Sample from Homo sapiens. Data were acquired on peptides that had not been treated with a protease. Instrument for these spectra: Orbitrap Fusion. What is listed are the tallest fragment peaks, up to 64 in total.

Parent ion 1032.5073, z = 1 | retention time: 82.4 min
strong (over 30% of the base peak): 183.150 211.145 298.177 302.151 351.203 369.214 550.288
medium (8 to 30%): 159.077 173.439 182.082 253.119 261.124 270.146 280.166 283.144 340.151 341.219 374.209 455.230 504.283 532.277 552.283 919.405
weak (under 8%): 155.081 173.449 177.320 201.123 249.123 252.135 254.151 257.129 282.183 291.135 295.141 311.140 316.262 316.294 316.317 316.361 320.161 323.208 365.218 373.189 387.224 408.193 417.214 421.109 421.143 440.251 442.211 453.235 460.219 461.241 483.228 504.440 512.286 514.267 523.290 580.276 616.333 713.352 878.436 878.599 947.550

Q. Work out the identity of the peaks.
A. 182.082 [y1] | 253.119 [y2] | 340.151 [y3] | 453.235 [y4] | 550.288 [y5] | 713.352 [y6] | 320.161 [b3] | 483.228 [b4] | 580.276 [b5] | 532.277 [y5-H2O] | 455.230 [a4] | 552.283 [a5]

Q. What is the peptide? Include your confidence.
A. ATFYPLSAY
Posterior probability: 0.99

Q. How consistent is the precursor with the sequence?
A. theoretical_mz=1032.5037; error=+3.5 ppm.